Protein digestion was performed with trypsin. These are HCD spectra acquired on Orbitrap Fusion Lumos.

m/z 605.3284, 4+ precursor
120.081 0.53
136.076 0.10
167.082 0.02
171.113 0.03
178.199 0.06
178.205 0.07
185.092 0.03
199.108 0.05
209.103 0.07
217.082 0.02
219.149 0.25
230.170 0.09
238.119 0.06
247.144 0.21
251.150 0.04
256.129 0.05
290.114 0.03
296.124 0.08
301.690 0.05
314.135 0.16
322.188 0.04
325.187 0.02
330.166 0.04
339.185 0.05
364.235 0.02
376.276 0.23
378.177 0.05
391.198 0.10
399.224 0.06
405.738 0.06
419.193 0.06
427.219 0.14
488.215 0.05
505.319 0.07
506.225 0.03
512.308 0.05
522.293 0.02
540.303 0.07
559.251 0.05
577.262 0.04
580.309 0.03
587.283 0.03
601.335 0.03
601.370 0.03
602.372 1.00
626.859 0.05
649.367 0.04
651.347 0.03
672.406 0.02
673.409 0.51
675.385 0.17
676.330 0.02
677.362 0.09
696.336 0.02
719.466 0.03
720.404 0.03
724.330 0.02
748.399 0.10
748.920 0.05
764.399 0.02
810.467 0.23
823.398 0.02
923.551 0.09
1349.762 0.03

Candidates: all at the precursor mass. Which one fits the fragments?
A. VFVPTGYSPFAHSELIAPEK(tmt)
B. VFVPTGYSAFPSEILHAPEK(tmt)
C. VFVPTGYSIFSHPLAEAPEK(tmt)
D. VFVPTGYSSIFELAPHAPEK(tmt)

B
How many b and y ions match? 9 for A, 15 for B, 8 for C and 10 for D.

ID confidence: 0.99
Fragment ions:
mz,ion
602.372,y3
120.081,immonium F
673.409,y4
219.149,a2
376.276,y1
810.467,y5
247.144,b2
675.385,y10(2+)
314.135,internal PSE
427.219,internal PSEI
136.076,immonium Y
230.170,cleaved tag
677.362,internal PSEILH
923.551,y6
296.124,internal PSE-H2O
540.303,internal PSEIL
209.103,internal HA
505.319,y2
405.738,y5(2+)
419.193,internal PTGY
238.119,internal PTG-H2O
256.129,internal PTG
626.859,y9(2+)
748.920,y11(2+)
199.108,internal PT
301.690,y3(2+)
322.188,internal LHA
251.150,internal LH
330.166,internal SEI
577.262,internal PTGYSA
171.113,internal PT-CO
1349.762,y10
185.092,internal PS
506.225,internal PTGYS
601.335,b6
364.235,internal ILH
167.082,internal PS-H2O
764.399,b7
217.082,internal SE